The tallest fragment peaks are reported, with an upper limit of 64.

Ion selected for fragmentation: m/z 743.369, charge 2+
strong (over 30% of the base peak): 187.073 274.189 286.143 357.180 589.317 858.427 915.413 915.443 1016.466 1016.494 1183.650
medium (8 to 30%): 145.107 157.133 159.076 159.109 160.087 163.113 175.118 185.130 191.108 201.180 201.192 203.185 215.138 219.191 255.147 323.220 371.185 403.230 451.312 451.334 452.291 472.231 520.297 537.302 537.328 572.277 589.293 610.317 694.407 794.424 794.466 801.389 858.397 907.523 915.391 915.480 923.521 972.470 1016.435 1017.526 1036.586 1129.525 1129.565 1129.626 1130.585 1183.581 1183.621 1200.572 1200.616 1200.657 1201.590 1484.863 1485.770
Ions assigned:
- 1016.494: y9
- 286.143: b3
- 915.443: y8
- 589.317: y4
- 357.180: b4
- 187.073: b2
- 274.189: y2
- 1129.565: y10
- 801.389: y6
- 1200.616: y11
- 858.397: y7
- 159.076: a2
- 175.118: y1
- 403.230: y3
- 1183.581: y11-NH3
- 185.130: internal AL
- 610.317: b7-H2O
- 157.133: internal AL-CO
- 572.277: y4-NH3
Likeliest peptide: DAVALTGGPDWEVR (99%)
Molecular formula: C65H100N18O22
Calculated mass: 1484.7260 Da
Explained intensity: 45%
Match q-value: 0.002
Order not shown by the fragments: D1-A2, P9-D10

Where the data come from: The sample comes from Arachis hypogaea. Sample details: run type: fraction series; material: shell; extract: high-pH reversed-phase peptide fraction; itraq channels: mixed treatment conditions. Protease: trypsin. Run on TripleTOF 5600.